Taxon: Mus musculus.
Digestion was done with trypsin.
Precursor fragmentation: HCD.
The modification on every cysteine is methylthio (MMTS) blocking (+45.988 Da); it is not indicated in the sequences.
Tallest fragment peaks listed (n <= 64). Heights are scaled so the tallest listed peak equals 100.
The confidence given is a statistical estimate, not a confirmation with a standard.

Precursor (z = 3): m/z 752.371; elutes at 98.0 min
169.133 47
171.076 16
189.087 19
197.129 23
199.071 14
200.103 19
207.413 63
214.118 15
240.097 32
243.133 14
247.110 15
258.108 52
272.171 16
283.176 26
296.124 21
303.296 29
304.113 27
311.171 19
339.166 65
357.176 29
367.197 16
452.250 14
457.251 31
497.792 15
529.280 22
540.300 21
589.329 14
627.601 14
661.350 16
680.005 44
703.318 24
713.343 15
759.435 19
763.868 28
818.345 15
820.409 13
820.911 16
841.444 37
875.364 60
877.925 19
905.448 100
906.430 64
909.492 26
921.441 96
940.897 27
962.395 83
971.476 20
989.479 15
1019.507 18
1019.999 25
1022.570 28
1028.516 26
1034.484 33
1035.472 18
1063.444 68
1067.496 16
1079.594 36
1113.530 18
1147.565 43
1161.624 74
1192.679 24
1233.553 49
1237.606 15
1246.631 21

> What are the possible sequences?
AQTQRPNLIGLTSGDMDANPR
Assignment confidence: strong, 90%

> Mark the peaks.
905.448,y17-NH3^2
962.395,y9
1063.444,y10
875.364,y8
1233.553,y12
1079.594,b10
457.251,y4
1022.570,b9
909.492,b8
1028.516,y19^2
1019.999,y19-NH3^2
1192.679,b11
703.318,y6
540.300,b10^2
200.103,b2
1019.507,y19-H2O^2
272.171,y2
818.345,y7

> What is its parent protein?
RNA-binding protein 27 (Rbm27, Q5SFM8), residues 511 to 531.